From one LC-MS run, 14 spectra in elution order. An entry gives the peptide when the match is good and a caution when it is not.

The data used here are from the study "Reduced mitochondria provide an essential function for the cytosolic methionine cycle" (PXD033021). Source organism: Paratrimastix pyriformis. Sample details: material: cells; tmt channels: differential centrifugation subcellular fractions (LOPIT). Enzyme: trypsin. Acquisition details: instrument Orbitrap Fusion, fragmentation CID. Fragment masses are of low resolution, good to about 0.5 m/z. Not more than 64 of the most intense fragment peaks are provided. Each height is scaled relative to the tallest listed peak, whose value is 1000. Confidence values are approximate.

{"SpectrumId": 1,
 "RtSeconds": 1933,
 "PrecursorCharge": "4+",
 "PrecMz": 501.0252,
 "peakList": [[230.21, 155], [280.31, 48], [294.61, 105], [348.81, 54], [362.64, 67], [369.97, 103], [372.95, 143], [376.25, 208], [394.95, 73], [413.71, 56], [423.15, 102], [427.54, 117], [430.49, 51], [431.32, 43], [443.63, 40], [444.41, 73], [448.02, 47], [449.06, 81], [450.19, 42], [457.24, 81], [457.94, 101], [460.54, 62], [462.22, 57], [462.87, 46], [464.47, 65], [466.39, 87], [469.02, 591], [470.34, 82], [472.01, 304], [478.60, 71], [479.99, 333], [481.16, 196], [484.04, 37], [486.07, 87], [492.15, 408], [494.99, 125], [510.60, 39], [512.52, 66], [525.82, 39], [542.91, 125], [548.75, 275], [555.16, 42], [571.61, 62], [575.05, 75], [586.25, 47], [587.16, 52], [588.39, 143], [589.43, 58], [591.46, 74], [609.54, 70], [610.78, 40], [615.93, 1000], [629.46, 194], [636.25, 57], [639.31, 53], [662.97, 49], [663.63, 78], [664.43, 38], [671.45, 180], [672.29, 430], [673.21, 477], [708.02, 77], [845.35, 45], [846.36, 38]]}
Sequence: (tmt)-K(tmt)HEEC(cam)DRPDK(tmt)
Reliability: 95%
Precursor mass error: -0.1 ppm | Backbone bonds with an ion: 7 of 9 | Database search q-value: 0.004 | Protein match: Signal recognition particle subunit SRP68 (PAPYR_11330, A0ABQ8U6U6) | Residues the ladder does not order: K1-H2, P8-D9
Peak assignments: 492.15 = b(4) 2+, 472.01 = b(7) 3+, 376.25 = y(1), 629.46 = b(6) 2+, 588.39 = y(3), 372.95 = y(4) 2+, 542.91 = b(9) 3+, 427.54 = b(3) 2+, 294.61 = b(1) 2+ or y(3) 2+, 589.43 = y(3) isotope, 639.31 = y(8) 2+, 430.49 = y(5) 2+

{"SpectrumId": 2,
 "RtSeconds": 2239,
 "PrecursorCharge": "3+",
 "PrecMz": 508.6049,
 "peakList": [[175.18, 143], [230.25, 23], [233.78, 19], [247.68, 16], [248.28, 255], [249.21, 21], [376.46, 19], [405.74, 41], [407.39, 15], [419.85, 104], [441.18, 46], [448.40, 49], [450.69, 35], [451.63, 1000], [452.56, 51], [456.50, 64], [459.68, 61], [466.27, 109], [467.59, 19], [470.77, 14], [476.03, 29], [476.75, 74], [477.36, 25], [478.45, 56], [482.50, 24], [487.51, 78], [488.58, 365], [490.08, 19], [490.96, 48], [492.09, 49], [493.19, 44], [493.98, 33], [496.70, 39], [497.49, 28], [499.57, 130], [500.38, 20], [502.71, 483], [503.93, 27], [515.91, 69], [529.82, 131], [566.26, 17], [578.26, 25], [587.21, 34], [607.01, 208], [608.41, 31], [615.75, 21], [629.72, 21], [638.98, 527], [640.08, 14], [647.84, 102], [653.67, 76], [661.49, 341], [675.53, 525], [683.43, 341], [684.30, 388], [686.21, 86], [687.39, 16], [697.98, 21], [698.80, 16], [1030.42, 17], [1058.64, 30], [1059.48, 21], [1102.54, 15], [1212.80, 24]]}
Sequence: unassigned

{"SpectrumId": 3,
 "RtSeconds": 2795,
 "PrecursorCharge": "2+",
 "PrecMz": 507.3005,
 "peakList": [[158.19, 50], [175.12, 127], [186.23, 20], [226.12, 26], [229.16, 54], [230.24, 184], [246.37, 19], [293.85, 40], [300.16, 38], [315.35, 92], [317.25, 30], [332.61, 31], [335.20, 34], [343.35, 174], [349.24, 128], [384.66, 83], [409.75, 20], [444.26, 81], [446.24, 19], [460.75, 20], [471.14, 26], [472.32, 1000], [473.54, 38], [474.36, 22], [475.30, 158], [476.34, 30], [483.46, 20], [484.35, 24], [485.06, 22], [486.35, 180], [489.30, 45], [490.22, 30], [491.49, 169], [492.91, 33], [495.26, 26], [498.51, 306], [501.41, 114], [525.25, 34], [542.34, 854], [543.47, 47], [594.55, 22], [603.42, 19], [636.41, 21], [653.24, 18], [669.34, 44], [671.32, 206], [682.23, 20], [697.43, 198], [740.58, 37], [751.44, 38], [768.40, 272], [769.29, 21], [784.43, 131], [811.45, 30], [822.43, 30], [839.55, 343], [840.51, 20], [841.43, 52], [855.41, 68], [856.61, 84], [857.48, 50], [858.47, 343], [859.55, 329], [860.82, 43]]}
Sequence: (tmt)-LEPQAAR
Reliability: 80%
Peak assignments: 472.32 = b(2), 542.34 = y(5), 839.55 = b(6), 498.51 = p-H2O 2+, 768.40 = b(5), 671.32 = y(6), 697.43 = b(4), 343.35 = b(1), 175.12 = y(1), 315.35 = a(1), 444.26 = a(2), 229.16 = y(2)-NH3, 158.19 = y(1)-NH3, 543.47 = y(5) isotope, 300.16 = y(3)-NH3, 751.44 = b(5)-NH3, 525.25 = y(5)-NH3, 317.25 = y(3), 822.43 = b(6)-NH3, 769.29 = b(5) isotope, 840.51 = b(6) isotope

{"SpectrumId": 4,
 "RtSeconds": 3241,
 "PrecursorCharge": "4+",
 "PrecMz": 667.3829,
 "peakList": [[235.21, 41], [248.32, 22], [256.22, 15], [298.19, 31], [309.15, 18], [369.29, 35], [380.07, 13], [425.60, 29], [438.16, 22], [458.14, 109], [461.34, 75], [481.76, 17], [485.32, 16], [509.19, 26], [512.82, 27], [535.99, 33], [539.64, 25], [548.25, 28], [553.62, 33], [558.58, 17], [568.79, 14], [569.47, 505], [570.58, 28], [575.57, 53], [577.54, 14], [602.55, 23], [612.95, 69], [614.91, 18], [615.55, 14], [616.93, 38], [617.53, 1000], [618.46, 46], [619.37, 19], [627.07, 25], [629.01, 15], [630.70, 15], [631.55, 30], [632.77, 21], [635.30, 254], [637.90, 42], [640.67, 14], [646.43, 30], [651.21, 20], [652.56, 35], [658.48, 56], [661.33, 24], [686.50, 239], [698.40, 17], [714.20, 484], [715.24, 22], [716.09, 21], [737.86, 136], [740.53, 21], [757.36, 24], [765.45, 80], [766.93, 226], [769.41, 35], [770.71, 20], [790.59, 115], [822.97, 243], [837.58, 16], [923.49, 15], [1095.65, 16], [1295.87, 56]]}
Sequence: no reliable match

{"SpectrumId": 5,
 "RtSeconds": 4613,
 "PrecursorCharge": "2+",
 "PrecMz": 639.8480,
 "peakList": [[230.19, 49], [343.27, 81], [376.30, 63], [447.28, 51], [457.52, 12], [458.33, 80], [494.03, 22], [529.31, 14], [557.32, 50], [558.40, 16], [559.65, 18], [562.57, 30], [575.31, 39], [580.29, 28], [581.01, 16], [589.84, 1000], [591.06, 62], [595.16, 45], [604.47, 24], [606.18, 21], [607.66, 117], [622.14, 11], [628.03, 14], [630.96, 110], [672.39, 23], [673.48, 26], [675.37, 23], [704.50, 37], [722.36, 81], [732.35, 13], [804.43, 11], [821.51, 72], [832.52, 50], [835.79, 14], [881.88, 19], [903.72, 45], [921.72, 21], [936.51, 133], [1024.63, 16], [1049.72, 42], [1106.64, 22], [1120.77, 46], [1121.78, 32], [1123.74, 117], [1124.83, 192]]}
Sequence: (tmt)-ISYEVDPAR
Reliability: 60%
Peak assignments: 936.51 = y(8) or b(6), 630.96 = p-H2O 2+, 722.36 = b(4), 343.27 = y(3) or b(1), 458.33 = y(4), 821.51 = b(5), 557.32 = y(5), 832.52 = y(7)-NH3, 575.31 = b(3)-H2O, 704.50 = b(4)-H2O, 558.40 = y(5) isotope

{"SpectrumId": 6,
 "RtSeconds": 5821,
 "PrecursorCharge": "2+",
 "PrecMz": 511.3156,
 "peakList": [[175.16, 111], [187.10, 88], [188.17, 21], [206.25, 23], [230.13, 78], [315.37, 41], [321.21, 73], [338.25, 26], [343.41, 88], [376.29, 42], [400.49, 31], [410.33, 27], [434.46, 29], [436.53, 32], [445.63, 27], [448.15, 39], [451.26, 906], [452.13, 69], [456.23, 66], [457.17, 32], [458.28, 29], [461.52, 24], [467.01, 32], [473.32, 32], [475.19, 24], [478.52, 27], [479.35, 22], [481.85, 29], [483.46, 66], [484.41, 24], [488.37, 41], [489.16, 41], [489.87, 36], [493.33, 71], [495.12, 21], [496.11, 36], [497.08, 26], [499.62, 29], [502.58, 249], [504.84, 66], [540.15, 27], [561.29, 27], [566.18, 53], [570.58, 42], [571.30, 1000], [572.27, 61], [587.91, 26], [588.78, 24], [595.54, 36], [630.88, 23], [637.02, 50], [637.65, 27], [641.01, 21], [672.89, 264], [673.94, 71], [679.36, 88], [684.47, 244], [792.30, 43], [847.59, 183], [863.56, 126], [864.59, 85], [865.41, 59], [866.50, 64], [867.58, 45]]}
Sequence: unidentified

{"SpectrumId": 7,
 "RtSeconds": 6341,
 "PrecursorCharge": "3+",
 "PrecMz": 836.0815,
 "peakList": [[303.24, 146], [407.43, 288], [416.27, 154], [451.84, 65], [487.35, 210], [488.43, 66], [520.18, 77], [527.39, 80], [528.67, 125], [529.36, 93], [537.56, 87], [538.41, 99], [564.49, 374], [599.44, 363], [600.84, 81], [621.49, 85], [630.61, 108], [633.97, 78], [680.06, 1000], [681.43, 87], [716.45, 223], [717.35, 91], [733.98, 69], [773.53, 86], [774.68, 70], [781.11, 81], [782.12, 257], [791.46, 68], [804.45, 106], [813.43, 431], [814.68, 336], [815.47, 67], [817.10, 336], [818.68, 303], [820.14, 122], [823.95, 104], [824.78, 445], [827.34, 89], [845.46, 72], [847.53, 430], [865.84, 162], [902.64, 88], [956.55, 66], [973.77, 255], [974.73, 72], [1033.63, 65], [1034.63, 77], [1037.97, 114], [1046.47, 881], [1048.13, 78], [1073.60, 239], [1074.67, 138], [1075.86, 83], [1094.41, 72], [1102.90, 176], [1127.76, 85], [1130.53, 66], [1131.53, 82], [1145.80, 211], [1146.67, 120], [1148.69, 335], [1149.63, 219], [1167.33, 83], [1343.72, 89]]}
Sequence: (tmt)-VVVMDEATANVDSETDNAIQR
Reliability: 65%
Competing matches: (tmt)-VVVMDEATANVDTDTDNAIQR (confidence 30%)
Peak assignments, taking the likeliest candidate: 680.06 = b(11) 2+, 1046.47 = b(18) 2+, 1148.69 = y(10), 973.77 = b(7), 716.45 = y(6), 1149.63 = y(10) isotope, 1145.80 = b(9), 487.35 = y(4), 1102.90 = b(19) 2+, 416.27 = y(3), 303.24 = y(2), 1146.67 = b(9) isotope, 630.61 = b(10) 2+, 717.35 = y(6) isotope, 902.64 = b(6), 681.43 = y(12) 2+, 773.53 = b(5), 621.49 = b(10)-H2O 2+, 1127.76 = b(9)-H2O, 1131.53 = y(10)-NH3, 781.11 = b(13) 2+, 527.39 = b(3), 845.46 = b(14) 2+, 974.73 = b(7) isotope, 488.43 = y(4) isotope, 1130.53 = y(10)-H2O, 1033.63 = y(9), 451.84 = b(6) 2+

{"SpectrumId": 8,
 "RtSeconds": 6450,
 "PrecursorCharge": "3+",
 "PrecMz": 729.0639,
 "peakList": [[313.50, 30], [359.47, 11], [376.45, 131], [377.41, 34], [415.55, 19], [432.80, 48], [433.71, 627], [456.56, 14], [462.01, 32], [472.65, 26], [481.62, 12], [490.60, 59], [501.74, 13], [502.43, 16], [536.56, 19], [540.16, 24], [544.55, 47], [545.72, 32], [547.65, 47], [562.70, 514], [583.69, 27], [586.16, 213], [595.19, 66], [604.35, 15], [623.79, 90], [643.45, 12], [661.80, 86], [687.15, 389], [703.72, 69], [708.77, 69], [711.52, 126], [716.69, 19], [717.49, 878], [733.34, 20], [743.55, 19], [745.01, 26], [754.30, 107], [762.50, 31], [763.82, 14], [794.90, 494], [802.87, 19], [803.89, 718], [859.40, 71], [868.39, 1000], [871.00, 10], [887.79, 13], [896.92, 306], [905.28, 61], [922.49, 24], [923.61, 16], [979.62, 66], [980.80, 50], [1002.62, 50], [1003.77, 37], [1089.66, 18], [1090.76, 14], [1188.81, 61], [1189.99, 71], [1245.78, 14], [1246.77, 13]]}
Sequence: unassigned

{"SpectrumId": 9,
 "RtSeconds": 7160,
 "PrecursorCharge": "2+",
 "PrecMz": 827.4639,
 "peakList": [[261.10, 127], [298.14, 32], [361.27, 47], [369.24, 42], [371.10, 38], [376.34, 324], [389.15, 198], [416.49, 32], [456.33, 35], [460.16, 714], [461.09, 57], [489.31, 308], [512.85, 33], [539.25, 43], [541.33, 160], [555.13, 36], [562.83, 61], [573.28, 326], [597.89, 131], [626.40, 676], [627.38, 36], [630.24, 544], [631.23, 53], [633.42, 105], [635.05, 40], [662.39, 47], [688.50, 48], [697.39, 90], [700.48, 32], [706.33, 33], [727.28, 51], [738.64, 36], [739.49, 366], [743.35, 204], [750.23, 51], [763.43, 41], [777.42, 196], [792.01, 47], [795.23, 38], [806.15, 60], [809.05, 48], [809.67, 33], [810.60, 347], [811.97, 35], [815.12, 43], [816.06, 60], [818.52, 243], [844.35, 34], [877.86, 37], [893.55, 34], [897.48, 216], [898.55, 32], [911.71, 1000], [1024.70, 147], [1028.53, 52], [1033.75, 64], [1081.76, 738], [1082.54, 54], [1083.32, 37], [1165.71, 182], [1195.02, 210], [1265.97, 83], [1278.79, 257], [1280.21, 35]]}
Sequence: no peptide assigned

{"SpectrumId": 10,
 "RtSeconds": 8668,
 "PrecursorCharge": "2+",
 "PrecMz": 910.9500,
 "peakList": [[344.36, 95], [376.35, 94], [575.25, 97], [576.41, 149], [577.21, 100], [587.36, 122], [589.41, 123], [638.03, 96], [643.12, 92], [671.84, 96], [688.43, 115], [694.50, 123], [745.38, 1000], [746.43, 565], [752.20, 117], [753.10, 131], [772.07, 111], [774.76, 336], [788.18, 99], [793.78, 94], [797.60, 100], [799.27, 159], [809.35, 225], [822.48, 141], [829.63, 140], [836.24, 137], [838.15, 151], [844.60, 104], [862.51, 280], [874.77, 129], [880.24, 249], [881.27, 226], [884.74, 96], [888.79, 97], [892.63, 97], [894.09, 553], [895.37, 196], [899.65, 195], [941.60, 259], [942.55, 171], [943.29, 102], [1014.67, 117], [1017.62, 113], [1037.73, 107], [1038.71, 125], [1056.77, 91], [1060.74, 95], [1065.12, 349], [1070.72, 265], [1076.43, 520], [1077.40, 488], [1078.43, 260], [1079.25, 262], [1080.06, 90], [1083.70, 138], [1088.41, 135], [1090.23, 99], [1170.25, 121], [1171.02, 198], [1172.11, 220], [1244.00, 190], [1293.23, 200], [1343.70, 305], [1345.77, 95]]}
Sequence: no confident match

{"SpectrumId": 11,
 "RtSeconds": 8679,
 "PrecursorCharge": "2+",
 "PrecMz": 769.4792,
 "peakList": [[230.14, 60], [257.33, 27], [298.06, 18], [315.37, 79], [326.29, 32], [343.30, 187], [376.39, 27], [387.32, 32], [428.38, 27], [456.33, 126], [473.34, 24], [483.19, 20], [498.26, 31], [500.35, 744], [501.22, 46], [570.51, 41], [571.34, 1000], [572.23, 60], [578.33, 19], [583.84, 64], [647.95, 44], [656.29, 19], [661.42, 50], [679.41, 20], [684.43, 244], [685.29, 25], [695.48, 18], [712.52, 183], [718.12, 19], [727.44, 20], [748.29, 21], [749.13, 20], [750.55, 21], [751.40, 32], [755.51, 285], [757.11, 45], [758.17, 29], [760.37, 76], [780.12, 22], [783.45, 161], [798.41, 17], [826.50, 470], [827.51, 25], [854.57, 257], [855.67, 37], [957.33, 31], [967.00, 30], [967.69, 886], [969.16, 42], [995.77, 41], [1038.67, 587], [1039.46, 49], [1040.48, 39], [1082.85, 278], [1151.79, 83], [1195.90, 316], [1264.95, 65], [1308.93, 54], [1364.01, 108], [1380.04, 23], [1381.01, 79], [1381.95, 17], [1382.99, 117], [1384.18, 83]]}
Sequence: (tmt)-VDPELALALLVR
Reliability: 90%
Precursor mass error: -0.2 ppm | Backbone bonds with an ion: 7 of 11 | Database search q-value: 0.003 | Protein match: Ctype lysozyme/alpha-lactalbumin superfamily protein (PAPYR_4983, A0ABQ8UIY0) | Residues the ladder does not order: V1-L5
Peak assignments: 571.34 = y(5), 967.69 = b(7), 500.35 = y(4), 1038.67 = b(8), 755.51 = y(7) or a(5), 854.57 = b(6), 684.43 = y(6), 783.45 = b(5), 1364.01 = b(11), 1151.79 = b(9), 1264.95 = b(10), 572.23 = y(5) isotope, 501.22 = y(4) isotope, 855.67 = b(6) isotope, 387.32 = y(3), 257.33 = y(2)-NH3, 685.29 = y(6) isotope

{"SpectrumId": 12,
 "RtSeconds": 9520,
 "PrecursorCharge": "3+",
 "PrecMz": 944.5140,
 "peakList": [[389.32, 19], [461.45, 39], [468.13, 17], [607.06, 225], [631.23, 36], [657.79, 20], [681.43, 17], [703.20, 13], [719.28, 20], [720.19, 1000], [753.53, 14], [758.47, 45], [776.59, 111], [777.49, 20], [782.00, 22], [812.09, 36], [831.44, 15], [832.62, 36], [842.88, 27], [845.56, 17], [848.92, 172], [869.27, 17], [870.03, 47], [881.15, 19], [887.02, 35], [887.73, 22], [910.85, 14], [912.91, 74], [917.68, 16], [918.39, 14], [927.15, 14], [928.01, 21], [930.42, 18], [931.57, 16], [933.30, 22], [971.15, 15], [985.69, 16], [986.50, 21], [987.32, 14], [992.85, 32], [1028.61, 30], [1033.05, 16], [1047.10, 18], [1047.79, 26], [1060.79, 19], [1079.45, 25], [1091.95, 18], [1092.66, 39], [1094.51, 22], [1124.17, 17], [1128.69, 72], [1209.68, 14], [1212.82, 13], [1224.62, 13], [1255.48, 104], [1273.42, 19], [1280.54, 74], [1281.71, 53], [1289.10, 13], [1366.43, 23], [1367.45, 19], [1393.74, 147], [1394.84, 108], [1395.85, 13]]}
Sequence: (ac)-MNPTYQAVFDALPEPK(tmt)PVWK(tmt)
Reliability: 98%
Precursor mass error: +2.4 ppm | Backbone bonds with an ion: 9 of 19 | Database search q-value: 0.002 | Protein match: Aminoacyl-histidine dipeptidase (PAPYR_4967, A0ABQ8UIW2) | Residues the ladder does not order: P3-A7, V8-F9, P13-E14, P15-K16, P17-K20
Peak assignments: 720.19 = y(8) 2+, 607.06 = y(6) 2+, 848.92 = y(18) 3+, 1393.74 = b(12), 776.59 = y(9) 2+, 1394.84 = b(12) isotope, 1280.54 = b(11), 1281.71 = b(11) isotope, 758.47 = y(4), 631.23 = b(5)-H2O, 812.09 = y(10) 2+, 887.02 = y(19) 3+, 992.85 = y(13) 2+, 1094.51 = b(9)

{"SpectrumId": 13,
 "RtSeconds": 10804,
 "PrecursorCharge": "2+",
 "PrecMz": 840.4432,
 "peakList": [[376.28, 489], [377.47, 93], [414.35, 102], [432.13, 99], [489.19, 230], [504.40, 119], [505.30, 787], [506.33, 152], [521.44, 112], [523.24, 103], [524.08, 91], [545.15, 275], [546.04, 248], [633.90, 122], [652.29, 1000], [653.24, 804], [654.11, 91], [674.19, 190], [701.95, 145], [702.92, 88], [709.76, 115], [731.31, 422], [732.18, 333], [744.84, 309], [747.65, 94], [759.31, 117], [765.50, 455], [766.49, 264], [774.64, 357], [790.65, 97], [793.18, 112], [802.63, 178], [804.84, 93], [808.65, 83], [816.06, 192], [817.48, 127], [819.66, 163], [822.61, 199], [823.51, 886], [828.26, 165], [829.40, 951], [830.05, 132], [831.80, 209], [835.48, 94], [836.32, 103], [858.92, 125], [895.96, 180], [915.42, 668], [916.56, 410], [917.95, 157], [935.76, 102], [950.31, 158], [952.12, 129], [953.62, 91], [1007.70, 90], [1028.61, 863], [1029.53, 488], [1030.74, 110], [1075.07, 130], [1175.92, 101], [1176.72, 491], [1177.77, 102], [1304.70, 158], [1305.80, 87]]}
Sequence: (ac)-MEELEGLAIFEK(tmt)
Reliability: 95%
Precursor mass error: +1.7 ppm | Backbone bonds with an ion: 8 of 11 | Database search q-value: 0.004 | Protein match: FAM45 family protein (PAPYR_4266, A0ABQ8UK09) | Residues the ladder does not order: M1-E3, L7-A8
Peak assignments: 652.29 = y(3), 1028.61 = b(9), 505.30 = y(2), 915.42 = b(8), 376.28 = y(1), 1029.53 = b(9) isotope, 765.50 = y(4), 731.31 = b(6), 916.56 = b(8) isotope, 545.15 = b(4), 766.49 = y(4) isotope, 674.19 = b(5), 1304.70 = b(11), 506.33 = y(2) isotope, 432.13 = b(3), 377.47 = y(1) isotope, 1305.80 = b(11) isotope

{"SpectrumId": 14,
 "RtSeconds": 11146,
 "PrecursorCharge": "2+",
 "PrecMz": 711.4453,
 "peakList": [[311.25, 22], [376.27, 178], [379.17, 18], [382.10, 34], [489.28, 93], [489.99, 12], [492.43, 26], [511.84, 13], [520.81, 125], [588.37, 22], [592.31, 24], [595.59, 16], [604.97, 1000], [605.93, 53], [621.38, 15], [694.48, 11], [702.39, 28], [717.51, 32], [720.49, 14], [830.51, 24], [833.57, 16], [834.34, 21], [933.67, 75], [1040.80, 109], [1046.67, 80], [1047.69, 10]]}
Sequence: unknown